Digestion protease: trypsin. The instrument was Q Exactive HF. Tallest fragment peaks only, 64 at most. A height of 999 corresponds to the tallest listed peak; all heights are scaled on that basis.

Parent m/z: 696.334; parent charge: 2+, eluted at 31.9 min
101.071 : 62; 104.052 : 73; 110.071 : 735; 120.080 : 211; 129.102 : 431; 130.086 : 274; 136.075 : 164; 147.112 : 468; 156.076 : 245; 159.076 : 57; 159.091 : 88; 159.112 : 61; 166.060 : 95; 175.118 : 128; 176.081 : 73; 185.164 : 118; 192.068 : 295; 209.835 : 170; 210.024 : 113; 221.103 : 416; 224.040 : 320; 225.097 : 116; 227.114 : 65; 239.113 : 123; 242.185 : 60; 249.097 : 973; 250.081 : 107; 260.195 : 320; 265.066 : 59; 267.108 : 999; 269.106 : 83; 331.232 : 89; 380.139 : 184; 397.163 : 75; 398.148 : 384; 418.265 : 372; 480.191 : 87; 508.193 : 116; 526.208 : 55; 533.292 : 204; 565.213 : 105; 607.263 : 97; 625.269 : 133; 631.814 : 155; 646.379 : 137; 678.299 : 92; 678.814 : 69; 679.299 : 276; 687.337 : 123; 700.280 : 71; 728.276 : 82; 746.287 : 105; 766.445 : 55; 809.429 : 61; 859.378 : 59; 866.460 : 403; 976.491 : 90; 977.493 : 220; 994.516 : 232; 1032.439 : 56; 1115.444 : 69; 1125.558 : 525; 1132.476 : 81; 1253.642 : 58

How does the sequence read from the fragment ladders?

The precursor ion (m/z 696.334, charge 2+) has a neutral mass of 1390.653 Da.

Reading the y ions from the C-terminus, with water plus a proton (19.018) as the start:
y1 147.112: +128.094 = K
y2 260.195: +113.083 = L/I
y3 331.232: +71.037 = A
y4 418.265: +87.033 = S
y5 533.292: +115.027 = D
y6 646.379: +113.087 = L/I
y7 809.429: +163.050 = Y
y8 866.460: +57.031 = G
y9 994.516: +128.056 = Q
y10 1125.558: +131.042 = M
Gap from the last y ion to MH+: 266.10 = perhaps E + H (order unknown)

b ions, from the N-terminus, starting at a proton (1.007):
b2 267.108: +266.101 = perhaps E + H (order unknown)
b3 398.148: +131.040 = M
b4 526.208: +128.060 = Q
b6 746.287: +220.079 = perhaps G + Y (order unknown)
b7 859.378: +113.091 = L/I
b ion 1132.476: +273.098 = perhaps S + W (order unknown)
Subtracting water and the last b ion from MH+: 241.17 = perhaps K + L/I (order unknown)

These singly charged ions give only part of the sequence: [gap 266.101]MQGYLDSALK. Each L may be isoleucine.

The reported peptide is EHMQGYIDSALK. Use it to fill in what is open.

EH weighs 266.102, for the gap of 266.101.
Its calculated mass is 1390.655 Da, and the precursor gives 1390.653.

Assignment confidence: 99%
What each peak is: 147.11 y1, 260.20 y2, 331.23 y3, 418.27 y4, 533.29 y5, 646.38 y6, 809.43 y7, 866.46 y8, 994.52 y9, 1125.56 y10, 631.81 y11++, 267.11 b2, 398.15 b3, 526.21 b4, 746.29 b6, 859.38 b7, 1132.48 b10, 129.10 y1-H2O, 130.09 y1-NH3, 242.19 y2-H2O, 977.49 y9-NH3, 249.10 b2-H2O, 380.14 b3-H2O, 508.19 b4-H2O, 565.21 b5-H2O, 728.28 b6-H2O, 1115.44 b10-NH3, 239.11 a2, 687.34 prec-H2O++, 159.08 internal SA, 269.11 internal HM, 397.16 internal HMQ, 480.19 internal MQGY, 101.07 Q immonium, 104.05 M immonium, 110.07 H immonium, 136.08 Y immonium